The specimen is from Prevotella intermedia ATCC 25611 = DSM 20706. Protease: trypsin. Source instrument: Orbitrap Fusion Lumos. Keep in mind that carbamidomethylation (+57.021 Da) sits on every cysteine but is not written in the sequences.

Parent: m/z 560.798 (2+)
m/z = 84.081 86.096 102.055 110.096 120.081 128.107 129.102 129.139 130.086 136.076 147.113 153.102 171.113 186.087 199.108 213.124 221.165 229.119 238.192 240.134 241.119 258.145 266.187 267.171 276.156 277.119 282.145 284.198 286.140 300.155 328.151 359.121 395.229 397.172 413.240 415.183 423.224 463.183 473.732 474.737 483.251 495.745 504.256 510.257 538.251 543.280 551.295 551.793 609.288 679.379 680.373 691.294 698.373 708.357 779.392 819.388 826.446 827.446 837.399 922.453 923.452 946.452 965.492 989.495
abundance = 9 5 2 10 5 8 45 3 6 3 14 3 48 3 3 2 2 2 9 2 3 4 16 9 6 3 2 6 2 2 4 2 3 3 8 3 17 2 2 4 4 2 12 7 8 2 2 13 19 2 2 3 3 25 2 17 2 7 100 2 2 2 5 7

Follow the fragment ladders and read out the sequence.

The neutral mass calculated from the precursor m/z 560.798 and charge 2+ is 1119.581 Da.

y series (read from the C-terminus; start 19.018, water plus a proton):
y1 147.113: +128.095 = K
y2 276.156: +129.043 = E
y3 423.224: +147.068 = F
y4 538.251: +115.027 = D
y5 609.288: +71.037 = A
y6 708.357: +99.069 = V
y7 837.399: +129.042 = E
y8 965.492: +128.093 = K
Beyond the last y ion, up to the whole peptide (MH+): 155.10 = L/I with the terminal +42.01

b ladder, read from the N-terminal end, beginning with a proton (1.007):
b 284.198: +283.191 = an unread stretch
b 413.240: +129.042 = E
b 698.373: +285.133 = a gap that may be E + R, or V + W (this step gives no order)
Spacing between the final b ion and MH+ minus water: 404.21 = an unread stretch

Assigned peptide (ac)-LKEVADFEK, theoretical mass 1119.581 Da. The ladders do not distinguish L from I.

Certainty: 0.85
Annotation: {"84.081": "Imm-K-NH3", "86.096": "Imm-L/I", "102.055": "Imm-E", "120.081": "Imm-F", "128.107": "a(1)", "129.102": "y(1)-H2O", "130.086": "y(1)-NH3", "147.113": "y(1)", "171.113": "internal VA", "229.119": "internal EV", "258.145": "y(2)-H2O", "266.187": "b(2)-H2O", "267.171": "b(2)-NH3", "276.156": "y(2)", "277.119": "internal FE", "282.145": "internal EVA-H2O", "284.198": "b(2)", "286.140": "internal VAD", "300.155": "internal EVA", "395.229": "b(3)-H2O", "413.240": "b(3)", "415.183": "internal EVAD", "423.224": "y(3)", "463.183": "internal ADFE", "474.737": "y(8)-NH3++", "483.251": "y(8)++", "538.251": "y(4)", "551.793": "parent-H2O++", "609.288": "y(5)", "698.373": "b(6)", "708.357": "y(6)", "819.388": "y(7)-H2O", "837.399": "y(7)", "965.492": "y(8)"}